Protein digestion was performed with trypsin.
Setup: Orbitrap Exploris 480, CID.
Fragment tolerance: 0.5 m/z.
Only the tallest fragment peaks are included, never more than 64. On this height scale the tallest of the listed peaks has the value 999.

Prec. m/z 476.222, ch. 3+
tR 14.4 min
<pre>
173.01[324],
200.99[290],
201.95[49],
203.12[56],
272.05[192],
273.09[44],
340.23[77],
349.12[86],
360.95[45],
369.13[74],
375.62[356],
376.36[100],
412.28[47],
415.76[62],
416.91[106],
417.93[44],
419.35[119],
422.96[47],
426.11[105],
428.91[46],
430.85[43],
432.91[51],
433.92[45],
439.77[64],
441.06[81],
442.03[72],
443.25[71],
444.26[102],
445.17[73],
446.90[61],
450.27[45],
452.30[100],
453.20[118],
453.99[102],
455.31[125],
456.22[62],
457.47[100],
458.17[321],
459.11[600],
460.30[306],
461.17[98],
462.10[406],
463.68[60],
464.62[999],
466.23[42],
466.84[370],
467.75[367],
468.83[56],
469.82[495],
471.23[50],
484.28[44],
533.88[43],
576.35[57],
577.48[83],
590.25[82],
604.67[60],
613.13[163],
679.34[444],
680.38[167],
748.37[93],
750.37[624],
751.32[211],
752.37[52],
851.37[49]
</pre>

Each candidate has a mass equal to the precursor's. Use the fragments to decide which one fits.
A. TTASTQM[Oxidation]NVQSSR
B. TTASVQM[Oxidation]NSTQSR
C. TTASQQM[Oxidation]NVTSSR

Candidate A.

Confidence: 99%
Fragment annotation: {"203.12": "b2", "349.12": "y3", "369.13": "b7(2+)", "419.35": "y7(2+)", "426.11": "b8(2+)", "444.26": "b5-18", "462.10": "b5", "466.84": "b9-18(2+)", "533.88": "y9(2+)", "576.35": "y5", "577.48": "y10(2+)", "590.25": "b6", "613.13": "y11(2+)", "851.37": "b8"}